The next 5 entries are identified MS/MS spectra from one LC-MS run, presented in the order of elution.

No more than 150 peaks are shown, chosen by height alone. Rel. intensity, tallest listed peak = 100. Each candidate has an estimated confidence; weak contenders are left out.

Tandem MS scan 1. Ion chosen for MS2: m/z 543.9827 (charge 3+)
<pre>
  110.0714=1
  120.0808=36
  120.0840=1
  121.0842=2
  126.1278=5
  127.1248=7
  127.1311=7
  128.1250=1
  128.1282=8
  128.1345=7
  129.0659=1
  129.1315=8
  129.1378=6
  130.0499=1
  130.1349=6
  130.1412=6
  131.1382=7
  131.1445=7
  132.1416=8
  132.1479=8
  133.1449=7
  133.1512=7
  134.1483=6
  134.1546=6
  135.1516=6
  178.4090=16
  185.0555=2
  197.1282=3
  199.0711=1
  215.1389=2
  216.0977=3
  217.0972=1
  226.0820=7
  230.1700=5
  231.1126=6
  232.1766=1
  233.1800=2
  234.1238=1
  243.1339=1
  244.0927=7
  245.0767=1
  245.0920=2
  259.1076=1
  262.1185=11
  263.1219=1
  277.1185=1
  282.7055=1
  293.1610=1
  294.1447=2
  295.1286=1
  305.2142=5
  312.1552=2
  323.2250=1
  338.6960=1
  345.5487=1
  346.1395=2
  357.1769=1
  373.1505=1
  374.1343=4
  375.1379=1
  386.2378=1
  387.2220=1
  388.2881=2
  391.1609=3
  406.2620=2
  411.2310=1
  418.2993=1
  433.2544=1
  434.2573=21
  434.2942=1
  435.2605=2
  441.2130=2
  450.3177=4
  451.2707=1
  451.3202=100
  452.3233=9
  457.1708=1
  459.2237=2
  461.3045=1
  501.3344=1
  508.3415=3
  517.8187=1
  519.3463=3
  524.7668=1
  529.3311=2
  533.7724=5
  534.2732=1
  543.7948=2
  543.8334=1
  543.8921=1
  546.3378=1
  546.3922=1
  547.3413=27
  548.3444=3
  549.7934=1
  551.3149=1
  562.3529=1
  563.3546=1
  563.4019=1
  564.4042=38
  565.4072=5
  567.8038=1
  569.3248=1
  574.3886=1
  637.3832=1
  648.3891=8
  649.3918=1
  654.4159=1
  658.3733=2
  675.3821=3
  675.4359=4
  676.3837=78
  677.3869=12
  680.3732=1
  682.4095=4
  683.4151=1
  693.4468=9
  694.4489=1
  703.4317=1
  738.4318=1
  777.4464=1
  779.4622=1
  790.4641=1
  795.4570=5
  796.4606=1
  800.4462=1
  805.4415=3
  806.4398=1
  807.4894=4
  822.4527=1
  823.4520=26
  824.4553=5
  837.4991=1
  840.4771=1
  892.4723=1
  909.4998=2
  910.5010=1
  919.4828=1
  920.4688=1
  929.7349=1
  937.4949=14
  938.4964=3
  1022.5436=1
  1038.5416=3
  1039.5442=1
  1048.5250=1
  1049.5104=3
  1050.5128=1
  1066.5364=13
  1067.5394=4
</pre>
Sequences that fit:
1. (tmtpro)-ELEFNEIK(tmtpro), confident
Bond coverage: 7 of 7 | Taxon: Homo sapiens
Fragment matches:
451.3202 y_1
676.3837 b_3
564.4042 y_2
120.0808 imm F
547.3413 b_2
823.4520 b_4
434.2573 b_1
937.4949 b_5
1066.5364 b_6
677.3869 b_3 isotope
262.1185 int(FN)
693.4468 y_3
452.3233 y_1 isotope
128.1282 tag reporter
648.3891 a_3
129.1315 tag reporter
132.1416 tag reporter
132.1479 tag reporter
133.1449 tag reporter
226.0820 int(NE-H2O)
131.1445 tag reporter
244.0927 int(NE)
127.1248 tag reporter
127.1311 tag reporter
133.1512 tag reporter
128.1345 tag reporter
131.1382 tag reporter
129.1378 tag reporter
130.1349 tag reporter
130.1412 tag reporter
135.1516 tag reporter
134.1483 tag reporter
134.1546 tag reporter
126.1278 tag reporter
824.4553 b_4 isotope
795.4570 a_4
565.4072 y_2 isotope
305.2142 tag ion
1067.5394 b_6 isotope
675.4359 y_3-H2O
807.4894 y_4
938.4964 b_5 isotope
1049.5104 b_6-NH3
548.3444 b_2 isotope
391.1609 int(EFN)
519.3463 a_2
216.0977 int(NE-CO)
805.4415 b_4-H2O
1038.5416 a_6
658.3733 b_3-H2O
909.4998 a_5
406.2620 a_1
215.1389 int(LE-CO)
529.3311 b_2-H2O
121.0842 imm F isotope
435.2605 b_1 isotope
694.4489 y_3 isotope
373.1505 int(EFN-H2O)
259.1076 int(EF-H2O)
282.7055 y_2 2+
243.1339 int(LE)
434.2942 y_1-NH3
790.4641 y_4-NH3
263.1219 int(FN) isotope
1048.5250 b_6-H2O
796.4606 a_4 isotope
649.3918 a_3 isotope
1050.5128 b_6-NH3 isotope
919.4828 b_5-H2O
920.4688 b_5-NH3
1039.5442 a_6 isotope
234.1238 int(FN-CO)
806.4398 b_4-H2O isotope
357.1769 int(NEI)
910.5010 a_5 isotope
277.1185 int(EF)
546.3922 y_2-H2O
128.1250 tag reporter
Another precursor seems to contribute: (tmtpro)-YTLPLTEGK(tmtpro)/3 at m/z 544.00, with y_2 508.3415, b_2 569.3248, y_3 637.3832, b_3 682.4095, y_4 738.4318, b_4 779.4622

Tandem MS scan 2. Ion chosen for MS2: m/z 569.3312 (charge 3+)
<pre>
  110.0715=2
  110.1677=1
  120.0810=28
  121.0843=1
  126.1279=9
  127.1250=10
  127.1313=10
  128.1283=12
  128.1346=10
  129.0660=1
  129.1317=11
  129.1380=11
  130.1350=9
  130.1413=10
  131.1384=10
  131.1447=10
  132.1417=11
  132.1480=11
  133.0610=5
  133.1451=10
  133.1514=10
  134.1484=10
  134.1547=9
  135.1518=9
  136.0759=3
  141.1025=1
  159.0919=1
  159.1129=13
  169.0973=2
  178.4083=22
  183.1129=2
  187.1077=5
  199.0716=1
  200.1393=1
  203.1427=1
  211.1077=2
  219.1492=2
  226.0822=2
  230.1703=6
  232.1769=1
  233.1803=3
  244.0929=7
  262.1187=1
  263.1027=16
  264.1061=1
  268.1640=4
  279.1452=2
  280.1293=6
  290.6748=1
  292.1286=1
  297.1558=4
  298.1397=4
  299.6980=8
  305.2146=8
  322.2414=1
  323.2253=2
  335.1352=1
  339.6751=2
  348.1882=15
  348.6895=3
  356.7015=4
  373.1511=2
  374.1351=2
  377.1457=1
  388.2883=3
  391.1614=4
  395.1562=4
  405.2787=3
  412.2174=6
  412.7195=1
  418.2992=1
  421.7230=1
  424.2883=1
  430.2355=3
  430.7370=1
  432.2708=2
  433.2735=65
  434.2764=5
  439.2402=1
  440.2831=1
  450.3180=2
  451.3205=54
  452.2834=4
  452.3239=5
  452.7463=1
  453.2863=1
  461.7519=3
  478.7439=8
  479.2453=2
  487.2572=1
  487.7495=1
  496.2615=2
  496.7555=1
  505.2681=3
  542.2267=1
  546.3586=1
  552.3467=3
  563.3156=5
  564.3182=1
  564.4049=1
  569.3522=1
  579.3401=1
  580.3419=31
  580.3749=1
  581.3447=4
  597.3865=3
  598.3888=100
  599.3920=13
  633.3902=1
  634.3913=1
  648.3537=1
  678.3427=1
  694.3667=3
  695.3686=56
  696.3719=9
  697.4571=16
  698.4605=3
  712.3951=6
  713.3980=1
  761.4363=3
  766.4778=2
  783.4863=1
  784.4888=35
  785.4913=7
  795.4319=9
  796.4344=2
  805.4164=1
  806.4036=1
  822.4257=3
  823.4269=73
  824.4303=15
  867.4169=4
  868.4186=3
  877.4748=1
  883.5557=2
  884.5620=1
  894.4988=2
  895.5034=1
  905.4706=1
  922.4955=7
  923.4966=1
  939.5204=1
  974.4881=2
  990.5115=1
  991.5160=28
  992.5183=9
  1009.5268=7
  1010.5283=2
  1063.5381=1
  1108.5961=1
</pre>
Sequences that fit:
1. (tmtpro)-QFDQVSVFK(tmtpro), confident
Bond coverage: 8 of 8 | Taxon: Homo sapiens
Fragment matches:
598.3888 y_2
823.4269 b_4
433.2735 b_1
695.3686 b_3
451.3205 y_1
784.4888 y_4
580.3419 b_2
991.5160 b_6-H2O
120.0810 imm F
263.1027 int(FD)
697.4571 y_3
824.4303 b_4 isotope
159.1129 int(VS-CO)
599.3920 y_2 isotope
128.1283 tag reporter
129.1380 tag reporter
132.1417 tag reporter
132.1480 tag reporter
129.1317 tag reporter
133.1451 tag reporter
131.1447 tag reporter
127.1313 tag reporter
131.1384 tag reporter
128.1346 tag reporter
133.1514 tag reporter
134.1484 tag reporter
127.1250 tag reporter
130.1413 tag reporter
130.1350 tag reporter
135.1518 tag reporter
795.4319 a_4
134.1547 tag reporter
696.3719 b_3 isotope
126.1279 tag reporter
992.5183 b_6-H2O isotope
305.2146 tag ion
299.6980 y_2 2+
1009.5268 b_6
244.0929 int(DQ)
922.4955 b_5
785.4913 y_4 isotope
187.1077 int(VS)
563.3156 b_2-NH3
452.3239 y_1 isotope
434.2764 b_1 isotope
581.3447 b_2 isotope
391.1614 int(FDQ)
552.3467 a_2
405.2787 a_1
698.4605 y_3 isotope
169.0973 int(VS-H2O)
883.5557 y_5
1010.5283 b_6 isotope
894.4988 a_5
766.4778 y_4-H2O
796.4344 a_4 isotope
121.0843 imm F isotope
264.1061 int(FD) isotope
923.4966 b_5 isotope
580.3749 y_2-H2O
806.4036 b_4-NH3
884.5620 y_5 isotope
564.3182 b_2-NH3 isotope
805.4164 b_4-H2O
905.4706 b_5-NH3
895.5034 a_5 isotope
678.3427 b_3-NH3
1108.5961 b_7

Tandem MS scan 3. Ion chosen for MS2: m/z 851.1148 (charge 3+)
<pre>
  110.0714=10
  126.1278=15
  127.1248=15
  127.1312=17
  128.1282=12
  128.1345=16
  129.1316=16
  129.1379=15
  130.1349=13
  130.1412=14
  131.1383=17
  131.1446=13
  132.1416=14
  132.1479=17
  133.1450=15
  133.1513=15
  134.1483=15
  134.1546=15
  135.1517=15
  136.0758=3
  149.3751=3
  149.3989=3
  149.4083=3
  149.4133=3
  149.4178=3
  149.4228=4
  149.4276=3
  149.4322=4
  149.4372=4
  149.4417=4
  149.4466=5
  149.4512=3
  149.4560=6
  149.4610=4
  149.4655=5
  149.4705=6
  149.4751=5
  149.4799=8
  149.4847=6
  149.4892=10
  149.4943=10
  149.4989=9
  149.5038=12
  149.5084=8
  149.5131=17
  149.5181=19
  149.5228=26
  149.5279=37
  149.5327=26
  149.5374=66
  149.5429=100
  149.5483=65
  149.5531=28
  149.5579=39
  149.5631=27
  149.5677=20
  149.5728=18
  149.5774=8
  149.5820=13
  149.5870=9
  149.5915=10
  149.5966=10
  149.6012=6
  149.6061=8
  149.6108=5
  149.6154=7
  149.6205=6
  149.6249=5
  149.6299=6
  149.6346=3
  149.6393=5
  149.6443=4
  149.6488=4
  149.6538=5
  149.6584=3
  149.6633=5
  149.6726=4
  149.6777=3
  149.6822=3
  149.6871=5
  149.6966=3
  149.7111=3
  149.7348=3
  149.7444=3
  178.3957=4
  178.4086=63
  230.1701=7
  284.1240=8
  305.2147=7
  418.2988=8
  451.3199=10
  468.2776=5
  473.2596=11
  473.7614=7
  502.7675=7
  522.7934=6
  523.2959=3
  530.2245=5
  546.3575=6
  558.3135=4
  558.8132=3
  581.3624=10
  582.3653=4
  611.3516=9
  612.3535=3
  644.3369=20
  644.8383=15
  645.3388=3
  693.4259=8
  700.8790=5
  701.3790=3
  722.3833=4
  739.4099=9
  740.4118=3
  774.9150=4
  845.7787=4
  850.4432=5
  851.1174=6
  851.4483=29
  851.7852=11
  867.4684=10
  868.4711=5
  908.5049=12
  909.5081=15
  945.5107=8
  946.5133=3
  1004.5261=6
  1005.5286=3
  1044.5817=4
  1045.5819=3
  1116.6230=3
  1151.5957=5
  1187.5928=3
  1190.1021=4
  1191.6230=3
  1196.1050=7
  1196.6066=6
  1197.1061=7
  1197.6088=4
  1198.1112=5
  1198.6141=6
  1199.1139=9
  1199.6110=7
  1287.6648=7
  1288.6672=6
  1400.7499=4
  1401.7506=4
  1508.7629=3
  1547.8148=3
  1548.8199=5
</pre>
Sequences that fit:
1. (tmtpro)-LQFHDVAGDIFHQQC(cam)K(tmtpro), confident
Bond coverage: 13 of 15 | Taxon: Homo sapiens
Fragment matches:
644.3369 b_9 2+
127.1312 tag reporter
132.1479 tag reporter
131.1383 tag reporter
129.1316 tag reporter
128.1345 tag reporter
133.1450 tag reporter
135.1517 tag reporter
644.8383 b_9 2+ isotope
133.1513 tag reporter
134.1546 tag reporter
126.1278 tag reporter
127.1248 tag reporter
134.1483 tag reporter
129.1379 tag reporter
130.1412 tag reporter
132.1416 tag reporter
130.1349 tag reporter
131.1446 tag reporter
128.1282 tag reporter
473.2596 b_5 2+
110.0714 imm H
867.4684 y_4
451.3199 y_1
739.4099 y_3
611.3516 y_2
418.2988 b_1
693.4259 b_3
945.5107 b_5
1287.6648 b_9
502.7675 y_5 2+
305.2147 tag ion
473.7614 b_5 2+ isotope
522.7934 b_6 2+
1288.6672 b_9 isotope
1004.5261 y_5
851.1174 precursor 3+
546.3575 b_2
868.4711 y_4 isotope
700.8790 b_10 2+
1548.8199 b_11 isotope
1151.5957 y_6
558.3135 b_7 2+
1401.7506 b_10 isotope
1400.7499 b_10
1044.5817 b_6
722.3833 y_3-NH3
1547.8148 b_11
523.2959 b_6 2+ isotope
645.3388 b_9 2+ 2nd isotope
740.4118 y_3 isotope
946.5133 b_5 isotope
701.3790 b_10 2+ isotope
1005.5286 y_5 isotope
1045.5819 b_6 isotope
558.8132 b_7 2+ isotope
612.3535 y_2 isotope

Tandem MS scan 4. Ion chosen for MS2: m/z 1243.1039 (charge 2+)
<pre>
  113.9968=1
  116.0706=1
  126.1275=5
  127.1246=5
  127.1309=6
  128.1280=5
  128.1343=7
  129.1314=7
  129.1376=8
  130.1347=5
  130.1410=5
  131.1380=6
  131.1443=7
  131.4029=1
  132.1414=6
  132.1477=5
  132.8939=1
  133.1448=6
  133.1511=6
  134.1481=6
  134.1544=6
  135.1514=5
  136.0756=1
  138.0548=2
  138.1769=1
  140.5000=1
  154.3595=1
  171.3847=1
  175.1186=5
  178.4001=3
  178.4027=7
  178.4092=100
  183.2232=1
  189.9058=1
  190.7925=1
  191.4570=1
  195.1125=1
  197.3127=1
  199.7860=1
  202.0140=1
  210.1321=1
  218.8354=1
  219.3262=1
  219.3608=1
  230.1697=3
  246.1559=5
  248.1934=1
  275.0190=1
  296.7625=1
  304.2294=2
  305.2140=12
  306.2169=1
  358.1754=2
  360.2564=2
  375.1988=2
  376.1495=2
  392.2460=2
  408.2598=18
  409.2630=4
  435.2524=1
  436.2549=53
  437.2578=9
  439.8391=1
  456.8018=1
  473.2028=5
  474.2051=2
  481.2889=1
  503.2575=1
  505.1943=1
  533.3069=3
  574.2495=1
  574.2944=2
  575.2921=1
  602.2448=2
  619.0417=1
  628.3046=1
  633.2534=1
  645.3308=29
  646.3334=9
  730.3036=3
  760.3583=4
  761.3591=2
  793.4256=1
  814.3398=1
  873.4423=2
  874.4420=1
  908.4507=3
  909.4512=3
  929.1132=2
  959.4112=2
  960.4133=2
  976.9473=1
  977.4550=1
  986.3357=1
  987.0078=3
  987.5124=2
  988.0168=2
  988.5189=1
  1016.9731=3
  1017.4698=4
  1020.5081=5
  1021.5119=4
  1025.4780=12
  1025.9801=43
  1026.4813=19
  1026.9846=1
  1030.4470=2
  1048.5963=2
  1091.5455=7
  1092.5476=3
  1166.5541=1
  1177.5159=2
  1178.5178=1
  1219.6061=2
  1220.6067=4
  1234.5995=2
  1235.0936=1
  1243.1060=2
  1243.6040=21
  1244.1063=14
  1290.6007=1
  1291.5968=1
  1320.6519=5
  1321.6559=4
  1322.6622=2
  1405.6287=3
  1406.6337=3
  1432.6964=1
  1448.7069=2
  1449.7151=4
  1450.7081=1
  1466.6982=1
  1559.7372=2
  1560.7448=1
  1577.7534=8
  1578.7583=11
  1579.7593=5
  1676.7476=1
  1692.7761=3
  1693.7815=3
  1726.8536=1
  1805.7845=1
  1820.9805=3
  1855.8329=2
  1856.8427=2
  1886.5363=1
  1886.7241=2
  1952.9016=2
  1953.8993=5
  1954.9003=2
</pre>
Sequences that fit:
1. (tmtpro)-MPPYDEQTQAFIDAAQEAR, confident
Bond coverage: 18 of 18 | Taxon: Homo sapiens
Fragment matches:
436.2549 b_1
645.3308 y_6
408.2598 a_1
1025.4780 y_18 2+
305.2140 tag ion
1578.7583 y_14 isotope
646.3334 y_6 isotope
437.2578 b_1 isotope
129.1376 tag reporter
1577.7534 y_14
129.1314 tag reporter
128.1343 tag reporter
131.1443 tag reporter
1091.5455 y_10
134.1544 tag reporter
134.1481 tag reporter
133.1448 tag reporter
127.1309 tag reporter
131.1380 tag reporter
133.1511 tag reporter
132.1414 tag reporter
473.2028 int(PPYD)
135.1514 tag reporter
127.1246 tag reporter
132.1477 tag reporter
128.1280 tag reporter
130.1410 tag reporter
130.1347 tag reporter
246.1559 y_2
126.1275 tag reporter
1020.5081 y_9
1579.7593 y_14 2nd isotope
1320.6519 y_12
175.1186 y_1
760.3583 y_7
1321.6559 y_12 isotope
409.2630 a_1 isotope
1021.5119 y_9 isotope
1017.4698 y_18-NH3 2+ isotope
908.4507 b_5
730.3036 int(PPYDEQ)
533.3069 b_2
1693.7815 y_15 isotope
1092.5476 y_10 isotope
1692.7761 y_15
909.4512 b_5 isotope
1016.9731 y_18-NH3 2+
873.4423 y_8
1243.1060 precursor 2+
1219.6061 y_11
1448.7069 y_13
602.2448 int(PPYDE)
1322.6622 y_12 2nd isotope
761.3591 y_7 isotope
1855.8329 y_16
574.2944 y_5
1952.9016 y_17
1856.8427 y_16 isotope
358.1754 y_3-NH3
474.2051 int(PPYD) isotope
1559.7372 y_14-H2O
1234.5995 precursor-NH3 2+
376.1495 int(PYD)
375.1988 y_3
976.9473 y_17 2+
793.4256 b_4
1560.7448 y_14-H2O isotope
306.2169 tag ion isotope
505.1943 int(PYDE)
977.4550 y_17 2+ isotope
1235.0936 precursor-NH3 2+ isotope
628.3046 y_6-NH3
503.2575 y_4
874.4420 y_8 isotope
633.2534 int(PYDEQ)
136.0756 imm Y
195.1125 int(PP)

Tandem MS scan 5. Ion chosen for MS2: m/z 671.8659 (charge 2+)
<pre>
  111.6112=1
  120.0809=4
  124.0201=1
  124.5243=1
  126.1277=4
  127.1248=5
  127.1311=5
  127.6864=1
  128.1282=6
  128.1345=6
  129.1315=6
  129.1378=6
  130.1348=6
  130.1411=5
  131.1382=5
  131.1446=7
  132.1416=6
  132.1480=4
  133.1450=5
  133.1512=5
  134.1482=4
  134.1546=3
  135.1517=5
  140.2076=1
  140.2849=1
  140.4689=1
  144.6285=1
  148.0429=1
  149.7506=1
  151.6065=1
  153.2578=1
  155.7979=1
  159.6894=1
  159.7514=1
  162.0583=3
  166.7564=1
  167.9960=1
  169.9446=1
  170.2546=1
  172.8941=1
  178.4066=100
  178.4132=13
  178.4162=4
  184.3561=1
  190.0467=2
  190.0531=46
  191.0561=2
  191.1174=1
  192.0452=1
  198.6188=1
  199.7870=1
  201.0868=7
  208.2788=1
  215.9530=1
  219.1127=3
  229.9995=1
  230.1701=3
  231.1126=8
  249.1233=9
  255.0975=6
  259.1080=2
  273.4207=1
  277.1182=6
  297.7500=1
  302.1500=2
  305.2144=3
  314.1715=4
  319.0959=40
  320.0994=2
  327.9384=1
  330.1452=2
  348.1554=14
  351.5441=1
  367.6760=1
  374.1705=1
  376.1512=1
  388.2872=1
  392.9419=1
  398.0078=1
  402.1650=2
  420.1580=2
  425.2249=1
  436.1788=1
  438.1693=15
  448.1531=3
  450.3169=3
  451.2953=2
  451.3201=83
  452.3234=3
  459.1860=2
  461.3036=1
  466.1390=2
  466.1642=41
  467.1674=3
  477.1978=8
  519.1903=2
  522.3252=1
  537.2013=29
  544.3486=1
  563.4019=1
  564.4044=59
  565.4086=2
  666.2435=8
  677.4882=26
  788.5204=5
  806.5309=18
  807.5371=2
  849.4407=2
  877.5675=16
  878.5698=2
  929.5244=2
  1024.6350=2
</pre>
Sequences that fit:
1. (ac)-M(ox)EFAELIK(tmtpro), confident
Bond coverage: 7 of 7 | Taxon: Homo sapiens
Fragment matches:
451.3201 y_1
564.4044 y_2
190.0531 b_1
466.1642 b_3
319.0959 b_2
537.2013 b_4
677.4882 y_3
806.5309 y_4
877.5675 y_5
438.1693 a_3
348.1554 int(EFA)
249.1233 int(EF-CO)
477.1978 int(EFAE)
666.2435 b_5
201.0868 int(AE)
131.1446 tag reporter
255.0975 b_2-CH4SO
128.1345 tag reporter
129.1315 tag reporter
130.1348 tag reporter
277.1182 int(EF)
129.1378 tag reporter
132.1416 tag reporter
128.1282 tag reporter
127.1248 tag reporter
127.1311 tag reporter
130.1411 tag reporter
135.1517 tag reporter
133.1512 tag reporter
131.1382 tag reporter
133.1450 tag reporter
788.5204 y_4-H2O
126.1277 tag reporter
314.1715 int(AEL)
132.1480 tag reporter
134.1482 tag reporter
120.0809 imm F
162.0583 a_1
134.1546 tag reporter
452.3234 y_1 isotope
448.1531 b_3-H2O
467.1674 b_3 isotope
219.1127 int(FA)
305.2144 tag ion
330.1452 int(EFA-H2O)
565.4086 y_2 isotope
259.1080 int(EF-H2O)
402.1650 b_3-CH4SO
1024.6350 y_6
519.1903 b_4-H2O
320.0994 b_2 isotope
878.5698 y_5 isotope
807.5371 y_4 isotope
191.0561 b_1 isotope
191.1174 int(FA-CO)

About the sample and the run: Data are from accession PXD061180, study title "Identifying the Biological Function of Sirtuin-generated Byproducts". The sample was sourced from Homo sapiens. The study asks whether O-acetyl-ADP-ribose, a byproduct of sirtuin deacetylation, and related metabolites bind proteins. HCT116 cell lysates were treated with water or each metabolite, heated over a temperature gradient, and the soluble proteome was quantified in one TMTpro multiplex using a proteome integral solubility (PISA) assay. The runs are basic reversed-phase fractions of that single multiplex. Recorded for this sample: strain: HCT116; material: cell lysate; extract: soluble fraction after 48-58 °C heat gradient; multiplexed treatments: water control, O-acetyl-ADP-ribose, ADP-ribose, nicotinamide, NAD, AMP (1 mM each). enzyme=trypsin. Spectra were recorded on Orbitrap Fusion Lumos using HCD fragmentation.